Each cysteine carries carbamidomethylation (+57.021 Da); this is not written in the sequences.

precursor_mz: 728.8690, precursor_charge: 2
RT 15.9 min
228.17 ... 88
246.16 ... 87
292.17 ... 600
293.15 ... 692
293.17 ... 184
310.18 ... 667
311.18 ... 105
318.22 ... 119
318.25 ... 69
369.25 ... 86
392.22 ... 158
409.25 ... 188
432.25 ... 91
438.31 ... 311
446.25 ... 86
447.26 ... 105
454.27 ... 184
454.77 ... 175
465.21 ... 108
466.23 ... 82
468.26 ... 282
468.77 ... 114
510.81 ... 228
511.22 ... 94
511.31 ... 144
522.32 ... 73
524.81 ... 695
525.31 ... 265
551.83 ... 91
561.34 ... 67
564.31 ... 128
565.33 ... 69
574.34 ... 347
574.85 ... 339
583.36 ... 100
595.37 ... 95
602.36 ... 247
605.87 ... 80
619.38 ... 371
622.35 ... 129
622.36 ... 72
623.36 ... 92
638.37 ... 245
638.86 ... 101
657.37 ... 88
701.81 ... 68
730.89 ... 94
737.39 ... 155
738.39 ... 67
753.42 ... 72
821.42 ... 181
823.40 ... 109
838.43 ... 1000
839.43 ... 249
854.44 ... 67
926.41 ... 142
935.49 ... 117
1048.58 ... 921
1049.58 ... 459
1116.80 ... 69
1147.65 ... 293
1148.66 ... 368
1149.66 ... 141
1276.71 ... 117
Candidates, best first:
* IIEEHDTPLVQY - 0.99
Formula: C66H101N15O22; Calculated monoisotopic mass: 1455.7246 Da; Mass error: -0.8 ppm; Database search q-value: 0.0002; Protein: Fatty aldehyde dehydrogenase HFD1 (HFD1, Q04458); Precursor neutral mass: 1455.723 Da; Residues whose order the peaks leave open: I1-H5
Assigned peaks: 838.43 b7+; 1048.58 b9+; 524.81 b9++; 293.15 y2-NH3+; 310.18 y2+; 292.17 y2-H2O+; 1049.58 b9+ iso1; 619.38 y5+; 574.34 b10++; 1147.65 b10+; 468.26 b8++ or b4-NH3+; 839.43 b7+ iso1; 602.36 y5-NH3+; 638.37 b11++; 409.25 y3+; 392.22 y3-NH3+; 737.39 b6+; 622.35 b5+; 935.49 b8+; 369.25 b6++; 522.32 y4+; 738.39 b6+ iso1

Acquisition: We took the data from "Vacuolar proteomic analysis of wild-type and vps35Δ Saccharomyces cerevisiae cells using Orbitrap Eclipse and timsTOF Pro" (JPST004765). Sample: Saccharomyces cerevisiae. Sample conditions: strain: BY4741; material: isolated vacuoles; genotype: wild type; time: stationary phase. Digested with trypsin. Fragment m/z values are accurate only to about 0.5.